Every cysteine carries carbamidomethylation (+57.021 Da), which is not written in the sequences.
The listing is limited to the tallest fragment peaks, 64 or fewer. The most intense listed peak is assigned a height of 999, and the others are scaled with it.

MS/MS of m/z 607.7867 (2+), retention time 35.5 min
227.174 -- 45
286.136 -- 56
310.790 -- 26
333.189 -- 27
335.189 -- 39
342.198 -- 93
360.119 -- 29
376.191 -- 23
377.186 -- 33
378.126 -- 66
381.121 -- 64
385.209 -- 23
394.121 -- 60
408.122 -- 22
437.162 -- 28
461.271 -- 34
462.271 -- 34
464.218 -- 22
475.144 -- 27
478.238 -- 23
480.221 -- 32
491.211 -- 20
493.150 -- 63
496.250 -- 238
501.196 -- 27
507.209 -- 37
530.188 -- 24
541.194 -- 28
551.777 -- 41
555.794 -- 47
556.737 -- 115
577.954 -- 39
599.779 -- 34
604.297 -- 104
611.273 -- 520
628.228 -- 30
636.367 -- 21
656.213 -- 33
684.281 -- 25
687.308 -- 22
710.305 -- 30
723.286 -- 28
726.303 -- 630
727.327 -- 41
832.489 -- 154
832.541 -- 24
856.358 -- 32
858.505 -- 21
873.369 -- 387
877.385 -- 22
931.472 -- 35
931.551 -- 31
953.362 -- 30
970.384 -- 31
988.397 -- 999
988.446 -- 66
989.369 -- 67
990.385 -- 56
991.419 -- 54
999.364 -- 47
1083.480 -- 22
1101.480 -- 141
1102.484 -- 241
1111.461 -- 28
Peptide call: LLDFDDYASR, probability 0.65; else LIDFDDYASR, probability 0.35
The sequence fits with Ile and with Leu.
Precursor neutral mass: 1213.559 Da
Annotated peaks for the leading candidate: 227.174 is b2, 333.189 is y3, 342.198 is b3, 378.126 is int DFD, 394.121 is int DDY, 437.162 is int DYAS, 478.238 is y4-H2O, 491.211 is int LDFD, 496.250 is y4, 541.194 is int FDDY, 604.297 is b5, 611.273 is y5, 726.303 is y6, 873.369 is y7, 970.384 is y8-H2O, 988.397 is y8, 1083.480 is y9-H2O, 1101.480 is y9

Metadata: Sample origin: Caulobacter vibrioides NA1000. Conditions of this sample: strain: NA1000; medium: PYE. Proteolytic enzyme: trypsin. Mass spectrometer used: timsTOF Pro.